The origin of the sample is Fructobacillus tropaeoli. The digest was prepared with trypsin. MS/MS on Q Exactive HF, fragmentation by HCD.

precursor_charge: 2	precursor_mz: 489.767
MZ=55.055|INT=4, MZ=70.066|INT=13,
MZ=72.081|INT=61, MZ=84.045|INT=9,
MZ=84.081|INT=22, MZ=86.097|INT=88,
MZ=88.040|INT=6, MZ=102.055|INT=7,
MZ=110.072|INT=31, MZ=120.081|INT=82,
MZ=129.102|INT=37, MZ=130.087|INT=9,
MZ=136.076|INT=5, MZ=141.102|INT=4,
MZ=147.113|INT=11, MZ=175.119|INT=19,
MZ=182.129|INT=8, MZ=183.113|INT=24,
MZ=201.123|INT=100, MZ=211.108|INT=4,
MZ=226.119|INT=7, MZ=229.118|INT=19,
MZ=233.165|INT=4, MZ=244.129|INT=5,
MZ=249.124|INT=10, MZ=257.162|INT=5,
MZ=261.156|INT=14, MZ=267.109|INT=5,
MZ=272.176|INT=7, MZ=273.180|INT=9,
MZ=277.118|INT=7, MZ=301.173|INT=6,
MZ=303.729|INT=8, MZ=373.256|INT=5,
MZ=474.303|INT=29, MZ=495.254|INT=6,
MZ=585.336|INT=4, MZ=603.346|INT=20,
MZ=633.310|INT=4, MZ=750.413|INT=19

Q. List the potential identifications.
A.
- DLFETVVR (prob. 0.99)

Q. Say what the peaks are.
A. a2 = 201.123; imm(L/I) = 86.097; imm(F) = 120.081; imm(V) = 72.081; y4 = 474.303; y5 = 603.346; b2 = 229.118; y1 = 175.119; y6 = 750.413; internal-FE-CO = 249.124; imm(E-H2O) = 84.045; internal-FE = 277.118; imm(E) = 102.055; a1 = 88.040; y3 = 373.256; y2-NH3 = 257.162; y5-H2O = 585.336; b2-H2O = 211.108

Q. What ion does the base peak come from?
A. It is a2 at m/z 201.123: the first 2 residues (DL), charge 1+, minus CO.